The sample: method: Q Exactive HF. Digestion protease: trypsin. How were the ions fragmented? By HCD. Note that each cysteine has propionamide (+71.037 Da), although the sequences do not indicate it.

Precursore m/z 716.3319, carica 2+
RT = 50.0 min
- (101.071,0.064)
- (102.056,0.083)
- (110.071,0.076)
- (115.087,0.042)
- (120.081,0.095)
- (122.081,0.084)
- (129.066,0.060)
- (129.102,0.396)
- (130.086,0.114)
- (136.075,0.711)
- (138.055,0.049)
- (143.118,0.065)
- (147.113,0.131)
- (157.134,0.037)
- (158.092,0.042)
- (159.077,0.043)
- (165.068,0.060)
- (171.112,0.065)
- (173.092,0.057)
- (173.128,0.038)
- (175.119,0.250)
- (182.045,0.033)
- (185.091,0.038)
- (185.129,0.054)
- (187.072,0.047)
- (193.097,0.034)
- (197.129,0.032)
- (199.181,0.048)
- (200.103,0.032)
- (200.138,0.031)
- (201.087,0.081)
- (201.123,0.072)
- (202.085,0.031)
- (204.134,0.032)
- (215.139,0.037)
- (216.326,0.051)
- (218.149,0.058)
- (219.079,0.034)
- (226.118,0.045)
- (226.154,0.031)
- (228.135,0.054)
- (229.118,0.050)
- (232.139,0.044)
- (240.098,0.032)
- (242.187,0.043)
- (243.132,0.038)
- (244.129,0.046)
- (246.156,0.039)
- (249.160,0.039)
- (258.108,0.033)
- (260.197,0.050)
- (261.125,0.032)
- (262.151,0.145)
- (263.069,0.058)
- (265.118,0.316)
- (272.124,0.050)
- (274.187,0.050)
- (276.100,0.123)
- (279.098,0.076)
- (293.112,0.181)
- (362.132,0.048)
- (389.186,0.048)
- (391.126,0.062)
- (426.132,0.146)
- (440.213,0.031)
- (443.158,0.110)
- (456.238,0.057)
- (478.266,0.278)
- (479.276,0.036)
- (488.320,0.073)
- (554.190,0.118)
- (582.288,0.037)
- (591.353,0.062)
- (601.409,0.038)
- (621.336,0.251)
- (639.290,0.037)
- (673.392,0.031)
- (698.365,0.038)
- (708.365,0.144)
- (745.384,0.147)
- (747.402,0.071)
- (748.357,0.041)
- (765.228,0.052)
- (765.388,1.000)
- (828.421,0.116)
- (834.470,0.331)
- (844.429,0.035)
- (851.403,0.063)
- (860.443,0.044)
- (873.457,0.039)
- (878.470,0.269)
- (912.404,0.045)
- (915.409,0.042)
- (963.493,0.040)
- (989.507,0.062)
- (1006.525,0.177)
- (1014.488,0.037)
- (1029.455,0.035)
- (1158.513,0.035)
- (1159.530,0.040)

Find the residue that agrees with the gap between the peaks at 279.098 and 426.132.
The residue matching the gap of 147.034 is methionine (M) with oxidation, residue mass 147.035.

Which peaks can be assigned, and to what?
175.119 [y1 +R], 262.151 [y2 +S], 621.336 [y5 +PYV], 708.365 [y6 +S], 765.388 [y7 +G], 878.470 [y8 +I], 1006.525 [y9 +Q], 279.098 [b2 +YD], 426.132 [b3 +M(+15.99)], 554.190 [b4 +Q], 158.092 [y1-NH3], 748.357 [y7-NH3], 989.507 [y9-NH3], 362.132 [b3-CH4SO], 389.186 [int(M(+15.99)QI)], 391.126 [int(DM(+15.99)Q)], 101.071 [imm Q], 136.075 [imm Y]

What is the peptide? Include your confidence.
1) YDM(+15.99)QIGSPYVSR (99%)